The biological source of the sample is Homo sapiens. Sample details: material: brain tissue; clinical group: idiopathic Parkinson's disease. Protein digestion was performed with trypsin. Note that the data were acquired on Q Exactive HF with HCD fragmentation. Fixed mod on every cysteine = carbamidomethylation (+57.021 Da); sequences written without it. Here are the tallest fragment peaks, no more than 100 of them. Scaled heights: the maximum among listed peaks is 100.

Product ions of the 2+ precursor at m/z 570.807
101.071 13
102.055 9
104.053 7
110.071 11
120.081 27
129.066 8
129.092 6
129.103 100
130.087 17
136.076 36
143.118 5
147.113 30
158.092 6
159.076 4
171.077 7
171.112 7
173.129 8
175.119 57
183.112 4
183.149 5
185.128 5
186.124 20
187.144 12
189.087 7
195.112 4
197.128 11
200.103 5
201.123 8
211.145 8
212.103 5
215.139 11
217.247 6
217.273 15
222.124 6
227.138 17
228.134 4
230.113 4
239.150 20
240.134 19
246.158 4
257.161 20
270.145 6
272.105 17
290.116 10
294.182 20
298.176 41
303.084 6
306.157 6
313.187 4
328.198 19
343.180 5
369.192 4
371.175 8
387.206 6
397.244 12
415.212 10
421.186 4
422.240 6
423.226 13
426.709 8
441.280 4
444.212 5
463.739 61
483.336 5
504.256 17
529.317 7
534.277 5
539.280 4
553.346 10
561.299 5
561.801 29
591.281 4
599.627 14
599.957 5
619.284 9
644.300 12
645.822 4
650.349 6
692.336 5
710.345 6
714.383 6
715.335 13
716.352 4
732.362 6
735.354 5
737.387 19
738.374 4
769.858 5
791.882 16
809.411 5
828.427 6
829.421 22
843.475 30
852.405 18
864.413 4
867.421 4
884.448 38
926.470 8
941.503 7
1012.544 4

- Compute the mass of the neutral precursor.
  1139.599 Da, i.e. (m/z − 1.00728) × 2.

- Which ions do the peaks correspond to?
    147.113 y1
  294.182 y2
  650.349 y5
  737.387 y6
  369.192 y6^2
  884.448 y7
  1012.544 y8
  257.161 b2
  129.103 y1-H2O
  130.087 y1-NH3
  867.421 y7-NH3
  239.150 b2-H2O
  240.134 b2-NH3
  387.206 b3-NH3
  829.421 b7-H2O
  415.212 b7-H2O^2
  101.071 a1
  561.801 parent-H2O^2
  444.212 int. SEQV
  102.055 immonium E
  120.081 immonium F

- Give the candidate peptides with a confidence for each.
    QKFSEQVFK | 0.99

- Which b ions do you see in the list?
  b2.

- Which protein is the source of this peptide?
  Flotillin-1 (FLOT1, O75955), residues 125 to 133.

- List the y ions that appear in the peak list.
  y1, y2, y5, y6, y7 and y8.

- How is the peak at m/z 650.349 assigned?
  The m/z 650.349 peak is y5, meaning the last 5 residues (EQVFK), charge 1+.